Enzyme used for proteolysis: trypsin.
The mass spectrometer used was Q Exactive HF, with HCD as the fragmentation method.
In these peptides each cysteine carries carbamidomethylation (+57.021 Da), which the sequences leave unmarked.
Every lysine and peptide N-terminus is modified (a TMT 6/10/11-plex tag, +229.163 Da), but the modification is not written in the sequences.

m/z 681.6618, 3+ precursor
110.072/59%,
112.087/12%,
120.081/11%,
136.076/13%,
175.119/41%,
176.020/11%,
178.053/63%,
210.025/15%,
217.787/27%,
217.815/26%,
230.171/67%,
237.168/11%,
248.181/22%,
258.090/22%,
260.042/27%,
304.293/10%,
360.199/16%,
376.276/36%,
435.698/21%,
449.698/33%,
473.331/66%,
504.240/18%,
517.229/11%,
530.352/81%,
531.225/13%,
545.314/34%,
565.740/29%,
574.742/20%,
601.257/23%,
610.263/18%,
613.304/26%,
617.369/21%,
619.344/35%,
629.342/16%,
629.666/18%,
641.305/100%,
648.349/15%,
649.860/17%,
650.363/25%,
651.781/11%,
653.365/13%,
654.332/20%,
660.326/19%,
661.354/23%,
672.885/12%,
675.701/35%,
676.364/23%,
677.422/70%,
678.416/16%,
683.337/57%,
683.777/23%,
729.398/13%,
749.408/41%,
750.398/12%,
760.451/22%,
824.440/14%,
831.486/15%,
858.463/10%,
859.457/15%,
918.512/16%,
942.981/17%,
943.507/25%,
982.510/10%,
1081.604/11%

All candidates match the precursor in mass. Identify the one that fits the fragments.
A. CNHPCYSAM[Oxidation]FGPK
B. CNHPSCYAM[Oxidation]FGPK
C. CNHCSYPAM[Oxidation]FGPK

Answer: A
How many b and y ions does each candidate match? 14 for A, 11 for B and 11 for C.

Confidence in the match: 0.99
Peak identities:
m/z 110.072: Imm-H
m/z 120.081: Imm-F
m/z 136.076: Imm-Y
m/z 230.171: whole tag
m/z 237.168: y2(2+)
m/z 258.090: internal-PC
m/z 376.276: y1
m/z 449.698: b5(2+)
m/z 473.331: y2
m/z 504.240: b2
m/z 530.352: y3
m/z 531.225: b6(2+)
m/z 565.740: b7-H2O(2+)
m/z 574.742: b7(2+)
m/z 601.257: b8-H2O(2+)
m/z 610.263: b8(2+)
m/z 613.304: a3
m/z 641.305: b3
m/z 660.326: parent-CH4SO(3+)
m/z 677.422: y4
m/z 683.777: b9(2+)
m/z 760.451: y5-CH4SO
m/z 824.440: y5
m/z 982.510: y7